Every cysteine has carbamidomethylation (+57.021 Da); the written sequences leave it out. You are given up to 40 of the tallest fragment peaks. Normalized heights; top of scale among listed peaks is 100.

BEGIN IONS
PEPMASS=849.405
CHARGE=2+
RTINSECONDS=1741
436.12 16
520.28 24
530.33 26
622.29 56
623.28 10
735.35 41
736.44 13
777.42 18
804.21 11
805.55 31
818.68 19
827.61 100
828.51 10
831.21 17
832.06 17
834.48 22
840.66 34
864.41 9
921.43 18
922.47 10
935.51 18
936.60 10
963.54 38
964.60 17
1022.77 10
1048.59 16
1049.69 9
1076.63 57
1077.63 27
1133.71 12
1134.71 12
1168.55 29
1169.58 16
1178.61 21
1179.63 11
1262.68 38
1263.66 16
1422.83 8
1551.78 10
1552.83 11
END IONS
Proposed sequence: SRFEGSLSVLGECEK
Conf.: 90%
Runners-up: n/a
Modifications: only the fixed ones
Formula: C71H116N20O26S
Intensity explained: 64%
Backbone bonds with an ion: 9 of 14
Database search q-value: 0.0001
Observed mass: 1696.795 Da
Marked peaks: 436.12 is y3; 622.29 is y5; 735.35 is y6; 834.48 is y7; 921.43 is y8; 1178.61 is y11; 520.28 is b4; 777.42 is b7; 864.41 is b8; 963.54 is b9; 1076.63 is b10; 1133.71 is b11; 1262.68 is b12; 1422.83 is b13; 1551.78 is b14; 935.51 is a9; 1048.59 is a10; 840.66 is precursor-H2O++; 623.28 is y5 13C; 736.44 is y6 13C; 922.47 is y8 13C; 964.60 is b9 13C; 1077.63 is b10 13C; 1179.63 is y11 13C; 1263.66 is b12 13C; 1552.83 is b14 13C

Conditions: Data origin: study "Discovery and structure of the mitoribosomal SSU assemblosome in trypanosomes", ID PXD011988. Source species: Trypanosoma brucei brucei TREU927. The digesting enzyme was trypsin. The instrument was LTQ Orbitrap Elite. Fragment masses are of low resolution, good to about 0.5 m/z.